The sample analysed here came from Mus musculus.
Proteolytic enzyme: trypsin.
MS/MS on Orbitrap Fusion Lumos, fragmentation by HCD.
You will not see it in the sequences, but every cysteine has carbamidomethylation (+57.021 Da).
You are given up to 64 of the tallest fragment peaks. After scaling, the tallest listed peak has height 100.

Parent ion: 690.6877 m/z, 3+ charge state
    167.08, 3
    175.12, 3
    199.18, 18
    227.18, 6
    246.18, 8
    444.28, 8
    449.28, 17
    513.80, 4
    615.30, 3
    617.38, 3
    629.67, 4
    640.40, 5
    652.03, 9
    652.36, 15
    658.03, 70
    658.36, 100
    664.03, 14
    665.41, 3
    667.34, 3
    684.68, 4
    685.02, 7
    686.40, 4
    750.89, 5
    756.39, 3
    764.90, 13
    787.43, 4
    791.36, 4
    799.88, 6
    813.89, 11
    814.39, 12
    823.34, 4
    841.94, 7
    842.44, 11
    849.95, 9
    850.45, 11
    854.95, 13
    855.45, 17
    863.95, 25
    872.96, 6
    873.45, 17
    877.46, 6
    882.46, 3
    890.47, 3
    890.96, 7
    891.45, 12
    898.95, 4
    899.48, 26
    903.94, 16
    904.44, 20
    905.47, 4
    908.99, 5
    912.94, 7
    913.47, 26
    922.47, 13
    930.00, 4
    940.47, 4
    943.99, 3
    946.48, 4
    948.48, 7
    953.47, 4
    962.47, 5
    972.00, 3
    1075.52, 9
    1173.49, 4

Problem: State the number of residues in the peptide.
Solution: The peptide has 17 residues.

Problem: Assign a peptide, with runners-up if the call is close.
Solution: LLSFRS(ph)MEETRPVPTVK (highly likely); or LLS(ph)FRSMEETRPVPTVK (less likely)
Too few site-determining ions to place the modification firmly.

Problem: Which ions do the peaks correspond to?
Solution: 658.36 -> precursor-H3PO4+++ isotope; 658.03 -> precursor-H3PO4+++; 863.95 -> b15-H3PO4++; 904.44 -> b15-H2O++ isotope; 199.18 -> a2; 449.28 -> y8++; 873.45 -> y15-H3PO4++; 903.94 -> b15-H2O++; 764.90 -> b13-H3PO4++; 814.39 -> b13++ isotope; 813.89 -> b13++; 1075.52 -> b9-H3PO4; 246.18 -> y2; 444.28 -> y4; 912.94 -> b15++; 685.02 -> precursor-NH3+++; 227.18 -> b2; 962.47 -> b16++; 640.40 -> y6; 1173.49 -> b9; 684.68 -> precursor-H2O+++; 930.00 -> y16-H3PO4++; 946.48 -> b8-H3PO4; 686.40 -> b6-H3PO4; 953.47 -> b16-H2O++; 513.80 -> y9++; 756.39 -> y13-H3PO4++; 617.38 -> b5

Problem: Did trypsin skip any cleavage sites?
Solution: Missed cleavages: 1; C-terminal to R5.

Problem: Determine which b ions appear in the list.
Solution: b2, b5, b9, b13, b15 and b16.

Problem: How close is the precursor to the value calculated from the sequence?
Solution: m/z calculated: 690.6866. Resulting error: +1.5 ppm.

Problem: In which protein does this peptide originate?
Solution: Zinc finger ZZ-type and EF-hand domain-containing protein 1 (Zzef1, Q5SSH7), residues 1533 to 1549.